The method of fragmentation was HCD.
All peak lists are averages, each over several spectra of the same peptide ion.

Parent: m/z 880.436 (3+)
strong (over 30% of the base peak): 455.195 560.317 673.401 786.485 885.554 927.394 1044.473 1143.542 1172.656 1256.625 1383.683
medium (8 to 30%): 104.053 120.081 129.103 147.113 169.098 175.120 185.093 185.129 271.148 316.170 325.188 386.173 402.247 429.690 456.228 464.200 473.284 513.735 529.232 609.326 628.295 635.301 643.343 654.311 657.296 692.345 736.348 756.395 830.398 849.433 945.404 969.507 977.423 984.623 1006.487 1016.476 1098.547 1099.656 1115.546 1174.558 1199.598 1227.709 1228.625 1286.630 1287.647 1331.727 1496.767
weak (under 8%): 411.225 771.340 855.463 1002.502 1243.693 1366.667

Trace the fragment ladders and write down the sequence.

With m/z 880.436 and charge 3+, the precursor has a neutral mass of 2638.286 Da.

Beginning at water plus a proton (19.018), read the y ions from the C-terminus:
y1 147.113: +128.095 = K
y? 609.326: +462.213 = an unread stretch
y? 756.395: +147.069 = F
y? 855.463: +99.068 = V
y? 969.507: +114.044 = N
y? 1098.547: +129.040 = E
y? 1199.598: +101.051 = T
y? 1286.630: +87.032 = S
y? 1383.683: +97.053 = P
y? 1496.767: +113.084 = L/I
The whole peptide (MH+) lies 1142.53 above the last y ion, matching an unread stretch

b series read N-terminus first; origin at a proton (1.007):
b? 657.296: +656.289 = an unread stretch
b? 771.340: +114.044 = N
b? 945.404: +174.064 = a gap that could be A + C, or S + S
b? 1044.473: +99.069 = V
b? 1143.542: +99.069 = V
b? 1256.625: +113.083 = L/I

From these steps alone: (656.289 Da)N(174.064 Da)VVLPSTENVF(462.213 Da)K. L = Leu or Ile.

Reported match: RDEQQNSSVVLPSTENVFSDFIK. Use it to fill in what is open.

- RDEQQ: calculated 656.288, observed 656.289
- SS: calculated 174.064, observed 174.064
- SDFI: calculated 462.211, observed 462.213
Whole peptide: calculated 2638.287 Da, measured 2638.286.

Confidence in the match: confident
Assigned peaks: y12 (1383.683) | b9 (1044.473) | b10 (1143.542) | b11 (1256.625) | b8-H2O (927.394) | y12++ (692.345) | b9-H2O++ (513.735) | b8 (945.404) | y6 (756.395) | a11 (1228.625) | a10 (1115.546) | b8-H2O++ (464.200) | y11 iso1 (1287.647) | a9 (1016.476) | y11 (1286.630) | b6++ (386.173) | y8 (969.507) | y1-H2O (129.103) | y1 (147.113) | y5 (609.326) | b7++ (429.690) | int(PSTENV) (628.295) | y10 (1199.598) | int(PSTEN) (529.232) | b5 (657.296) | y9 (1098.547) | y13 (1496.767) | int(PS) (185.093) | y11-NH3++ (635.301) | imm F (120.081) | y7 (855.463) | b6 (771.340) | y12-NH3 (1366.667)